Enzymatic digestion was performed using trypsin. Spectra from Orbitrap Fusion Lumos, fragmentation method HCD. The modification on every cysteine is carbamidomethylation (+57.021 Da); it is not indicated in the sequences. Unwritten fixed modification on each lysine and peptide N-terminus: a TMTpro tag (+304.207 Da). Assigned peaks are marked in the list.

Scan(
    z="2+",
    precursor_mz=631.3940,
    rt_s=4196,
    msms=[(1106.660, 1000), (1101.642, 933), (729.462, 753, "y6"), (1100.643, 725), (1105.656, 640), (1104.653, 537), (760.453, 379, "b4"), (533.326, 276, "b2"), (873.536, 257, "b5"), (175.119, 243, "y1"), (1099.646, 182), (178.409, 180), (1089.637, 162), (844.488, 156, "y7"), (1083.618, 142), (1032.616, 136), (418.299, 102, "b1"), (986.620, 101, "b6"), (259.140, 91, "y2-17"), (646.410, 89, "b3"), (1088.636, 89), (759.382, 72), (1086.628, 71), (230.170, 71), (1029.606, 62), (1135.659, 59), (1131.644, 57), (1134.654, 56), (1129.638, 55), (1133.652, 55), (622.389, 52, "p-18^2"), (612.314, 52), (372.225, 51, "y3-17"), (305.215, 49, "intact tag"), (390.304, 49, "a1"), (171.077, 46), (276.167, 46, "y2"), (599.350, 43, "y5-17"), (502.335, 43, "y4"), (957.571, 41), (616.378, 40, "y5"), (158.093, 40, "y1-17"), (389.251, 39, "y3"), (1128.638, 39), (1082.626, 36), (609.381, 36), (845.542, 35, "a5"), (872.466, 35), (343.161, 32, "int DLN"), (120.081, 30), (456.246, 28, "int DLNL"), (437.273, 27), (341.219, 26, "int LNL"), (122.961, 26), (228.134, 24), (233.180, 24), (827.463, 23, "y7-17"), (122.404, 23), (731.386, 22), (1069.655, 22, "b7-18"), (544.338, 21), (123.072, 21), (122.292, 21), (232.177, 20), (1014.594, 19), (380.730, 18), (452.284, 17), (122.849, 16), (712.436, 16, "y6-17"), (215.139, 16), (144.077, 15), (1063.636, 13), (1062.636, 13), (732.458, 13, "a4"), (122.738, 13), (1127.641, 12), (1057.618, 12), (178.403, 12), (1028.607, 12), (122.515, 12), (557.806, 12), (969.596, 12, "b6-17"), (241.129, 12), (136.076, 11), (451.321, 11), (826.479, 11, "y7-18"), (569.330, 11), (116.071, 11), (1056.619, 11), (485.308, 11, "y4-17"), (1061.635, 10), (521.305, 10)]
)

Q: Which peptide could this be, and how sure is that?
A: IDLNLLTR (99%)

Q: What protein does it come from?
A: AF4/FMR2 family member 4 (AFF4, Q9UHB7), residues 718 to 725.

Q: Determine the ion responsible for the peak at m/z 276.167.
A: m/z 276.167 = y2; the last 2 residues (TR), charge 1+.

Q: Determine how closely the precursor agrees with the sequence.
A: Calculated m/z: 631.3936; error: +0.6 ppm.

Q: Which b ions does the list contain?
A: b1, b2, b3, b4, b5 and b6.